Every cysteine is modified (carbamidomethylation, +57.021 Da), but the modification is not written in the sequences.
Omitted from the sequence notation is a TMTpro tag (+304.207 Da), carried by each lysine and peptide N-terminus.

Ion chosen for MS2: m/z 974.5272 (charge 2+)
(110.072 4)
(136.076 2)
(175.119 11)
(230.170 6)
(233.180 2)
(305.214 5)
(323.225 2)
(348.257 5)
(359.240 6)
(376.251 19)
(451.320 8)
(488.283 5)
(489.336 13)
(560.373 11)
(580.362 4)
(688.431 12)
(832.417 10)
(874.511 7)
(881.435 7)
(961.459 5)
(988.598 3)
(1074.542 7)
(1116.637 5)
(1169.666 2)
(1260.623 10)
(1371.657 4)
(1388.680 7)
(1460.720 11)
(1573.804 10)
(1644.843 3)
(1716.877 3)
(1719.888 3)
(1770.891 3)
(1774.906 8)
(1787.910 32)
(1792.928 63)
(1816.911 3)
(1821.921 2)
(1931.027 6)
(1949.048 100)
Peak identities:
mz,ion
175.119,y1 +R
359.240,y3 +AI
488.283,y4 +E
832.417,y7 +SQE
961.459,y8 +E
1074.542,y9 +L
1260.623,y10 +W
1388.680,y11 +Q
376.251,b1 +A
489.336,b2 +L
560.373,b3 +A
688.431,b4 +Q
874.511,b5 +W
1116.637,b7 +LE
1371.657,y11-NH3
348.257,a1
305.214,tag ion
Interpretation: ALAQWLESQEEAIR (99%)
Mods: only the fixed ones | Chemical formula: C80[13C]7H139N21[15N]2O27 | Precursor error: +0.6 ppm | Cleavages seen: 10 of 13 | Source protein: Leucine-rich single-pass membrane protein 2 (LOC103059381, A0A9F2KUW0) | Protein positions: 144-157 | Neutral mass: 1947.040 Da

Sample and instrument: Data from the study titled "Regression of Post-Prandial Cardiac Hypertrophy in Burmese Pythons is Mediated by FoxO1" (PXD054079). Sampled organism(s): Python bivittatus. Sample conditions: material: heart ventricle tissue; mixed: pooled feeding timepoints (TMT multiplex). The proteins were cleaved with trypsin. Instrument: Q Exactive HF-X. Fragment peaks have been charge-reduced to 1+ wherever their charge could be determined.